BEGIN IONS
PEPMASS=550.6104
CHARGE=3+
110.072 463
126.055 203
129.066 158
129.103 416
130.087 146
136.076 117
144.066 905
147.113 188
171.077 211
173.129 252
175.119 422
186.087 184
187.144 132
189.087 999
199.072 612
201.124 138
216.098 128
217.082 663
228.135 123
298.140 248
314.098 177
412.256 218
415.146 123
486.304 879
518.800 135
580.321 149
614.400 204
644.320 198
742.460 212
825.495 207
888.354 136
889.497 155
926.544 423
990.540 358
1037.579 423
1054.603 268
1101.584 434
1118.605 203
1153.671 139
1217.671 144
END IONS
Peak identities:
173.129 → internal TV-CO
175.119 → y(1)
189.087 → a(2)
199.072 → b(2)-H2O
201.124 → internal TV
217.082 → b(2)
228.135 → internal VQ
314.098 → b(3)-H2O
415.146 → b(4)-H2O
486.304 → y(4)
614.400 → y(5)
742.460 → y(6)
825.495 → y(7)-CH4SO
889.497 → y(7)
926.544 → y(8)-CH4SO
990.540 → y(8)
1054.603 → y(9)-CH4SO
1101.584 → y(9)-NH3
1118.605 → y(9)
1153.671 → y(10)-CH4SO
1217.671 → y(10)
Peptide: DTDTVQTM(ox)QKPTIR 99%
Molecular formula: C67H116N20O26S; Monoisotopic mass: 1648.8090 Da; Bond coverage: 9 of 13; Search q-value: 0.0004; Observed mass: 1648.809 Da; Order not fixed by the main ion series: D1-T2, D3-T4, P11-I13

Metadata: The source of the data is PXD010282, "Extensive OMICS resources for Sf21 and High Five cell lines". Species listed for the study: Spodoptera frugiperda and Trichoplusia ni. Sample details: strain: Sf21; material: cells; extract: tryptic peptides, high pH reversed-phase prefractionated; method: MaxQuant Andromeda peak list, HCD FTMS. Proteolysis: trypsin. The peak lists were processed by MaxQuant, which moves fragments of known charge to their 1+ m/z.